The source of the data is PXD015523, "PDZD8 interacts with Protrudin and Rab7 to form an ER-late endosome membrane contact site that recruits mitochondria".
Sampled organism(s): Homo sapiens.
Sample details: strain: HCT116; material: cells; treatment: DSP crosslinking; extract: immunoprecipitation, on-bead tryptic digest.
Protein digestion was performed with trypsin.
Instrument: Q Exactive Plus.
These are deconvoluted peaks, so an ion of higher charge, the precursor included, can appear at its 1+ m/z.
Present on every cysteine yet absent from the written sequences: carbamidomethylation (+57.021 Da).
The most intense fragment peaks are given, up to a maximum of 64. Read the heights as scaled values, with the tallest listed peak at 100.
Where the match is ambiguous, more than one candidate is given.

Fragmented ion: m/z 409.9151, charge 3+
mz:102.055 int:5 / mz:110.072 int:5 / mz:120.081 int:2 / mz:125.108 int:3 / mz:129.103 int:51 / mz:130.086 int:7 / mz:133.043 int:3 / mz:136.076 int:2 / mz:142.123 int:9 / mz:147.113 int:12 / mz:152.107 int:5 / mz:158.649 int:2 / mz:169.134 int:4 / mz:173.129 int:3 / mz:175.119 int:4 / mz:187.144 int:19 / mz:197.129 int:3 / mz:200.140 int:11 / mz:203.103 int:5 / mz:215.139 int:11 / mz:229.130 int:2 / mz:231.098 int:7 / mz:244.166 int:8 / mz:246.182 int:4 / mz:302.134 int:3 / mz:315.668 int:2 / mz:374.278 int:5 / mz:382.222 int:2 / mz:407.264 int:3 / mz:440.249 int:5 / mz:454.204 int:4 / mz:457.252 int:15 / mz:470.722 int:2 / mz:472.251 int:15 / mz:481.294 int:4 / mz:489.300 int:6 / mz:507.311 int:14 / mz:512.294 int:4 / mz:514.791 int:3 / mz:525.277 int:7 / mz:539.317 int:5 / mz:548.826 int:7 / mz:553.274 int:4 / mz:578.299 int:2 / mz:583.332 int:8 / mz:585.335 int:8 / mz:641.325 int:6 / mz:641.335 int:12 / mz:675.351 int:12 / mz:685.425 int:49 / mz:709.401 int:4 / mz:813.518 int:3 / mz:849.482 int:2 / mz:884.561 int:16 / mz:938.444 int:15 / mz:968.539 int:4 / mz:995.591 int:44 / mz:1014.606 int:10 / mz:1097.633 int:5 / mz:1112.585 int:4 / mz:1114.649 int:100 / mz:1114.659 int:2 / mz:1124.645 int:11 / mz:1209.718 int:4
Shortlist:
#1 LTEAKPVDKVK [firm]
Molecular formula: C55H98N14O17 | Theoretical neutral mass: 1226.7234 Da | Precursor error: +0.0 ppm | Neutral mass: 1226.723 Da | Order not shown by the fragments: P6-V7
Annotated peaks:
ion	m/z
y1	147.113
y2	246.182
y3	374.278
y4	489.300
y6	685.425
y7	813.518
y7++	407.264
y8	884.561
y9++	507.311
y10	1114.649
b2	215.139
y1-H2O	129.103
y1-NH3	130.086
y9-H2O	995.591
y10-NH3	1097.633
y10-H2O++	548.826
b2-H2O	197.129
a2	187.144
int AK	200.140
int TE-CO	203.103
int TE	231.098
int TEA	302.134
int KPVD	440.249
int PVDKV	539.317
immonium E	102.055